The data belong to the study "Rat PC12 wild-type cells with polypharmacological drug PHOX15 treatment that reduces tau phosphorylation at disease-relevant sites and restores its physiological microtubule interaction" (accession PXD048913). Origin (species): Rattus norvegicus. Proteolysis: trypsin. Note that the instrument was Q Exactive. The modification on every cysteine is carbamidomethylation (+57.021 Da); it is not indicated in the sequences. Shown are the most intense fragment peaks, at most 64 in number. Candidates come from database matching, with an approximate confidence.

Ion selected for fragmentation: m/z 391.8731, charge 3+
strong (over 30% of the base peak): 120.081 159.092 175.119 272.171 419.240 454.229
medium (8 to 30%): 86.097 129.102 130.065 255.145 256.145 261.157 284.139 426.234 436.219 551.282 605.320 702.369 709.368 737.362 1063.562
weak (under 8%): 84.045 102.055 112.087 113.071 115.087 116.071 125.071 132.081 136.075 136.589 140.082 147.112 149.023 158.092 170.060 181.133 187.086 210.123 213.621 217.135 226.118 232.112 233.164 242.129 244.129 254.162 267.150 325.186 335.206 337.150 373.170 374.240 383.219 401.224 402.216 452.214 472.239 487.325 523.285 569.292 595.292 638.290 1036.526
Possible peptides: {"EDKVPWFPR": "very high, 99%"}
PTMs: none
Molecular formula: C56H80N14O14
Calculated mass: 1172.5978 Da
Error: -0.3 ppm
Intensity explained: 70%
Backbone bonds with an ion: 6 of 8
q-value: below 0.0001
From protein: Tyrosine 3-monooxygenase (Th, P04177)
Protein's organism: Rattus norvegicus
Residues the ladder does not order: E1-K3
Peak identities:
* 175.119 = y1
* 272.171 = y2
* 136.589 = y2^2+
* 419.240 = y3
* 210.123 = y3^2+
* 605.320 = y4
* 702.369 = y5
* 401.224 = y6^2+
* 373.170 = b3
* 187.086 = b3^2+
* 472.239 = b4
* 569.292 = b5
* 158.092 = y1-NH3
* 254.162 = y2-H2O
* 255.145 = y2-NH3
* 402.216 = y3-NH3
* 454.229 = b4-H2O
* 551.282 = b5-H2O
* 737.362 = b6-H2O
* 102.055 = a1
* 244.129 = internal DK
* 256.145 = internal PW-CO
* 284.139 = internal PW
* 84.045 = immonium E-H2O
* 112.087 = immonium R-NH3
* 120.081 = immonium F
* 159.092 = immonium W